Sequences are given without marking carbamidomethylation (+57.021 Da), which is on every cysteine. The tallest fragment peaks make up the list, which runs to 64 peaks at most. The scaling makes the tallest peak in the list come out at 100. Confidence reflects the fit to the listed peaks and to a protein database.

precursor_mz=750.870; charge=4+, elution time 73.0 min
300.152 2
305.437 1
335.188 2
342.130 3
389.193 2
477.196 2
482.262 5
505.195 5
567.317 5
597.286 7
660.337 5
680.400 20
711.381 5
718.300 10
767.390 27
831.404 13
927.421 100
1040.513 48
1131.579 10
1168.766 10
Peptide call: ALDPGLIYDATPEDYVNLLCGLDFTSK, 0.90
Modifications: only the fixed ones; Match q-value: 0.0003; Stretches of unproven order: A1-D3, P4-L6, Y8-L18, G21-L22, T25-K27
Peak identities:
927.421: y8
1040.513: y9
767.390: y7
680.400: b7
718.300: PEDYVN internal
597.286: y5
567.317: b6
505.195: PEDY internal
482.262: y4
342.130: PED internal
335.188: y3
300.152: b3

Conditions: Digestion enzyme: trypsin. MS used: Q Exactive.